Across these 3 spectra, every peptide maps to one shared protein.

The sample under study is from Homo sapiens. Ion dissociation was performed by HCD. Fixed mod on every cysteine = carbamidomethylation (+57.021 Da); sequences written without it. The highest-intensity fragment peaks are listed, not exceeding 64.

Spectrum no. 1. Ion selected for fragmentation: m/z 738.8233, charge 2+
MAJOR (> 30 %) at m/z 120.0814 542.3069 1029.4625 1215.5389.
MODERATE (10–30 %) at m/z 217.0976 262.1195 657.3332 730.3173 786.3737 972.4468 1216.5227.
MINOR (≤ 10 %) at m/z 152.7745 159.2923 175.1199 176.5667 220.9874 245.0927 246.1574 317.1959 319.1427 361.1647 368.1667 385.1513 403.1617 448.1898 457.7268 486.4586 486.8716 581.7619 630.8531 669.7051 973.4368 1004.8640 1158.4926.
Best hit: FNGEGGEEDPQAAR (0.99)
Explained peaks: y1 (175.1199), y2 (246.1574), y3 (317.1959), y5 (542.3069), y6 (657.3332), y7 (786.3737), y9 (972.4468), y10 (1029.4625), y11 (1158.4926), y12 (1215.5389), b2 (262.1195), b3 (319.1427), b4 (448.1898), b2-NH3 (245.0927), precursor-NH3²⁺ (730.3173), Imm-F (120.0814)

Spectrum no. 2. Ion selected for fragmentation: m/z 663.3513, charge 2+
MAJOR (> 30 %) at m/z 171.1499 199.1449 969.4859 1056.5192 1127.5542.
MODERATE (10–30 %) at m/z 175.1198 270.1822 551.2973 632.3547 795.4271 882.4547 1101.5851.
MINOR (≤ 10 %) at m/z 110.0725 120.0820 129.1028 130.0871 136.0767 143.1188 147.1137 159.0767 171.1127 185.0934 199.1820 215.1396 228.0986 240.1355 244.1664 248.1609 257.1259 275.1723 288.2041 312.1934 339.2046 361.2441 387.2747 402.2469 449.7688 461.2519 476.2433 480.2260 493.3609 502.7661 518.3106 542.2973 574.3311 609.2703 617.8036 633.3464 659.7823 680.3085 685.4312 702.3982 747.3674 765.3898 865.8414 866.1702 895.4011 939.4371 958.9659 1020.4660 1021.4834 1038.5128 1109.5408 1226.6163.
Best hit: VVASSSYNMVIR (0.99)
Explained peaks: y1 (175.1198), y2 (288.2041), y3 (387.2747), y4 (518.3106), y5 (632.3547), y6 (795.4271), y7 (882.4547), y8 (969.4859), y9 (1056.5192), y10 (1127.5542), y11 (1226.6163), b2 (199.1449), b3 (270.1822), b9 (939.4371), y8-H2O²⁺ (476.2433), y10-H2O (1109.5408), b4-H2O (339.2046), a2 (171.1499), internal-VA-CO (143.1188), internal-AS (159.0767), internal-VA (171.1127), Imm-Y (136.0767)

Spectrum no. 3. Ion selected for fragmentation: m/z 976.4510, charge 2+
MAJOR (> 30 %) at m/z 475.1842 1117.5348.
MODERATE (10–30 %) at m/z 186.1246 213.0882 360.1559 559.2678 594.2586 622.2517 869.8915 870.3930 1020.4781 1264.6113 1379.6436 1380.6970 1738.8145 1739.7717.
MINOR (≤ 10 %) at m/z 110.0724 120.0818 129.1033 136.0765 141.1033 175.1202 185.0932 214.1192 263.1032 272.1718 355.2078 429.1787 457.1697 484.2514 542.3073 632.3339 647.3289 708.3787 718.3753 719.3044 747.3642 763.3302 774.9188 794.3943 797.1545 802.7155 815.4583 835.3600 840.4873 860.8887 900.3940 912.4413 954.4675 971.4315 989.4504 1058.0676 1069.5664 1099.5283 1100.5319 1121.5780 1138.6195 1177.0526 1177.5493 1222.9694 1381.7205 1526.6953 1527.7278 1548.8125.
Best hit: NVPDFDFPPEFYEHAK (0.99)
Explained peaks: y3 (355.2078), y4 (484.2514), y6 (794.3943), y8 (1020.4781), y9 (1117.5348), y9²⁺ (559.2678), y10 (1264.6113), y11 (1379.6436), y12 (1526.6953), y14²⁺ (869.8915), b2 (214.1192), b7 (835.3600), y1-H2O (129.1033), y9-H2O (1099.5283), y14-H2O²⁺ (860.8887), a2 (186.1246), internal-PD-CO (185.0932), internal-PD (213.0882), internal-DF (263.1032), internal-PDF (360.1559), internal-PDFD (475.1842), internal-PDFDF (622.2517), internal-PDFDFP (719.3044), internal-PPEFYE (763.3302), Imm-H (110.0724), Imm-F (120.0818), Imm-Y (136.0765), y14²⁺+i (870.3930)

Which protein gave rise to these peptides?
Guanine nucleotide-binding protein G(s) subunit alpha isoforms short (GNAS, P63092).

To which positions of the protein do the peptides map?
FNGEGGEEDPQAAR (68-81), NVPDFDFPPEFYEHAK (136-151), VVASSSYNMVIR (247-258).

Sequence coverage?
11% (42 of 394 residues).